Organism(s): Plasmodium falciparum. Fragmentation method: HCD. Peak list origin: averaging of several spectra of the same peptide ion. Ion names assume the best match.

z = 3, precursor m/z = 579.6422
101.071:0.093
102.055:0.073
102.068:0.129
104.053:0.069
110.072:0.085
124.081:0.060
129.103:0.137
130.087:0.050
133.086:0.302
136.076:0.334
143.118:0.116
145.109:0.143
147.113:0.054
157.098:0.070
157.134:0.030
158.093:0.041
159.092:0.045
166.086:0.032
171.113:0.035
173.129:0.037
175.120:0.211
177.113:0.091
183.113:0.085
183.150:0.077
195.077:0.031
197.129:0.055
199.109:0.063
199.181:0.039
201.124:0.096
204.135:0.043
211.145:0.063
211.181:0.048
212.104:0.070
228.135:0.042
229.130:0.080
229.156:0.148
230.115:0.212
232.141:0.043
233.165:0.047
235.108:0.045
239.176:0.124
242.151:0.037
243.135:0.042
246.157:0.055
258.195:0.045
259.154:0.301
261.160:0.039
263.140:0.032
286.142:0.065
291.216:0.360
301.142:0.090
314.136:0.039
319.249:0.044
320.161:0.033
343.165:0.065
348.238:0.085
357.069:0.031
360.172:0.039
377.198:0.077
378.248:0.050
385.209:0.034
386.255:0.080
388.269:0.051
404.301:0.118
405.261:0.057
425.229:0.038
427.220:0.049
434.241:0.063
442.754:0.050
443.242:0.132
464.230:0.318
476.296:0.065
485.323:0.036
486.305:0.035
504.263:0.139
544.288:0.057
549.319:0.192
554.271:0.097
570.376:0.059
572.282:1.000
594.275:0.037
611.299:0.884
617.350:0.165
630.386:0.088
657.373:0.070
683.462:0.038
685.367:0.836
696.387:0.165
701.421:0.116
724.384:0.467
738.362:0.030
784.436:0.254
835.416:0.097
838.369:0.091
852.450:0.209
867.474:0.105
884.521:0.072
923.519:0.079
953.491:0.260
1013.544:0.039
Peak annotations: y1 = 175.120, y2 = 246.157, y3 = 377.198, y4 = 464.230, y5 = 611.299, y6 = 724.384, y7 = 852.450, y8 = 953.491, b1 = 259.154, b3 = 443.242, b4 = 572.282, b5 = 685.367, b6 = 784.436, b8 = 1013.544, y1-NH3 = 158.093, y2-NH3 = 229.130, y3-NH3 = 360.172, y5-NH3 = 594.275, y7-NH3 = 835.416, b3-H2O = 425.229, b4-H2O = 554.271, b7-H2O = 867.474, a4 = 544.288, a5 = 657.373, internal-VT-CO = 173.129, internal-VT-H2O = 183.113, internal-VT = 201.124, internal-TQ-H2O = 212.104, internal-TQ = 230.115, internal-IF-CO = 233.165, internal-FS = 235.108, internal-QI = 242.151, internal-EI = 243.135, internal-IF = 261.160, internal-PSE = 314.136, internal-PSEI = 427.220, Q immonium = 101.071, E immonium = 102.055, M immonium = 104.053, tag ion = 145.109
Possible peptides:
* [+144.1021]-NPSEIVTQIFSMAR, near certain
PTMs: an iTRAQ 4-plex tag on the N-terminus; Elemental formula: C73[13C]3H125N20[15N]O23S; Monoisotopic mass: 1735.9049 Da; Bonds covered: 12 of 13; Residues the ladder does not order: P2-S3